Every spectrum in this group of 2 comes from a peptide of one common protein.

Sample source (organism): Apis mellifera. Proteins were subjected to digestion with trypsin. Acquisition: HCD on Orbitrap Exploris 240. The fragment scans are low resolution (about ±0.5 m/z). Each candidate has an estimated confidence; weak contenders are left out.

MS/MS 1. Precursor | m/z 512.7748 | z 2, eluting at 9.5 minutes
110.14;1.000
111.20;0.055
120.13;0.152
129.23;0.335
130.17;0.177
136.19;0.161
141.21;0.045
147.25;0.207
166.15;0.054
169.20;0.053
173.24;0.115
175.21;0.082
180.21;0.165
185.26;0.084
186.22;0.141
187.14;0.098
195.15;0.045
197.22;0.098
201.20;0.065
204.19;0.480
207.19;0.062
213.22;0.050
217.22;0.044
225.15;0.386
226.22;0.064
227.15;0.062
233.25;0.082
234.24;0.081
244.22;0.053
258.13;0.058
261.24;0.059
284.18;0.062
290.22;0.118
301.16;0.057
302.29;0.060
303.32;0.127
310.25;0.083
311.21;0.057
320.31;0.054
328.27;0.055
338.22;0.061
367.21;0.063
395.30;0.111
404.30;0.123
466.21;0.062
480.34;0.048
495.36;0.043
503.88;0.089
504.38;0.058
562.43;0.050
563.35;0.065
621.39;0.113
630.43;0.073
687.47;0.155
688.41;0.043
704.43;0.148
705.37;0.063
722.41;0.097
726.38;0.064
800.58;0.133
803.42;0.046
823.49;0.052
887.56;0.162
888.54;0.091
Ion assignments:
  147.25 y1
  204.19 y2
  303.32 y3
  404.30 y4
  630.43 y6
  687.47 y7
  800.58 y8
  887.56 y9
  225.15 b2
  338.22 b3
  395.30 b4
  621.39 b6
  722.41 b7
  129.23 y1-H2O
  186.22 y2-H2O
  207.19 b2-H2O
  320.31 b3-H2O
  704.43 b7-H2O
  803.42 b8-H2O
  197.22 a2
  310.25 a3
  367.21 a4
  503.88 precursor-H2O 2+
  688.41 y7 M+1
  705.37 b7-H2O M+1
  888.54 y9 M+1
Plausible peptides:
* HSLGPETVGK (0.99)

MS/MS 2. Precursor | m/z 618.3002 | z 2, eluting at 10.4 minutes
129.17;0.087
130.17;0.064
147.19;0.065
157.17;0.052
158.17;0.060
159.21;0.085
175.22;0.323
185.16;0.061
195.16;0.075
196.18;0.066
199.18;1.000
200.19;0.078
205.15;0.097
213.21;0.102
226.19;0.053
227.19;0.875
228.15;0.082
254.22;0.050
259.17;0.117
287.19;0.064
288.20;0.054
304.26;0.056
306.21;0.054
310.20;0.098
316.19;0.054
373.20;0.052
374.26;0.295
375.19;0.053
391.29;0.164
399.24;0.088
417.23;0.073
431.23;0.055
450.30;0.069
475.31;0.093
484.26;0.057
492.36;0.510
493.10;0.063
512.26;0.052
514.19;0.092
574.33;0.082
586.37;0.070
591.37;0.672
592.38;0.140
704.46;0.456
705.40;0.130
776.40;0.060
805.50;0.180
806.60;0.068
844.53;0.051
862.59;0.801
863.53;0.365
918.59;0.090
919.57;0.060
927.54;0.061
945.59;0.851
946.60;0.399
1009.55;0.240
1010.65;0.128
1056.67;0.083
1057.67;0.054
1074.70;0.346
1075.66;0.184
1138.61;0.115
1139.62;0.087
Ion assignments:
  175.22 y1
  304.26 y2
  391.29 y3
  492.36 y4
  591.37 y5
  704.46 y6
  805.50 y7
  862.59 y8
  1009.55 y9
  1138.61 y10
  227.19 b2
  374.26 b3
  431.23 b4
  157.17 y1-H2O
  158.17 y1-NH3
  373.20 y3-H2O
  475.31 y4-NH3
  574.33 y5-NH3
  844.53 y8-H2O
  514.19 b5-H2O
  199.18 a2
  375.19 b3 M+1
  592.38 y5 M+1
  705.40 y6 M+1
  806.60 y7 M+1
  863.53 y8 M+1
  1010.65 y9 M+1
  1139.62 y10 M+1
Plausible peptides:
* PEM(+15.99)GTIVTSER (0.99)

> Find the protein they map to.
Microsomal triglyceride transfer protein large subunit (551250, A0A7M7R9P8).

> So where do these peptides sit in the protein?
HSLGPETVGK (185-194), PEMGTIVTSER (253-263).

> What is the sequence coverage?
2% (21 of 894 residues).